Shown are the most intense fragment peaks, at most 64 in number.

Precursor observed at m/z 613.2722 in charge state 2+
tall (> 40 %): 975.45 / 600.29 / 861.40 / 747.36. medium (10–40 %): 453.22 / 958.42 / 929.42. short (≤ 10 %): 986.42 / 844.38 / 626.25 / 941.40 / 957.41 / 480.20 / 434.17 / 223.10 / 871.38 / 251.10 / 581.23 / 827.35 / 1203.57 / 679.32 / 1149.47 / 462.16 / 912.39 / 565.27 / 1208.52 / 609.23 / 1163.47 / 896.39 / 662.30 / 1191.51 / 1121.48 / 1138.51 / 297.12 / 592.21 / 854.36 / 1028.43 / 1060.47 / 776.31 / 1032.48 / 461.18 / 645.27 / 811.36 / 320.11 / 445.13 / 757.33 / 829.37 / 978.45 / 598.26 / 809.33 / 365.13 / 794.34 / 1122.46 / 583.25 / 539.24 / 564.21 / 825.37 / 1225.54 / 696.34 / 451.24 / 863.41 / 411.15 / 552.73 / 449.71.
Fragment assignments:
297.12: y2+
453.22: y3+
600.29: y4+
747.36: y5+
861.40: y6+
975.45: y7+
1138.51: y8+
251.10: b2+
365.13: b3+
626.25: b5+
929.42: b7+
1060.47: b8+
583.25: y4-NH3+
844.38: y6-NH3+
958.42: y7-NH3+
1121.48: y8-NH3+
461.18: b4-H2O+
462.16: b4-NH3+
609.23: b5-NH3+
912.39: b7-NH3+
223.10: a2+
598.26: a5+
1225.54: prec+
451.24: int. FFR
Plausible peptides:
* SYNNFFRMF: almost certain
Mods: none
Molecular formula: C58H76N14O14S
Precursor error: -7.1 ppm
Explained intensity: 72%
Cleavages seen: 8 of 8
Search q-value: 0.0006

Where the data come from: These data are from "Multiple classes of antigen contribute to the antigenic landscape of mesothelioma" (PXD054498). The sample was sourced from Homo sapiens. Recorded for this sample: material: pleural effusion cells; clinical group: epithelioid malignant pleural mesothelioma; extract: HLA class I peptides (W6/32 immunoprecipitation). Digestion protocol: none (no protease). Instrument for these spectra: Bruker Daltonics timsTOF series.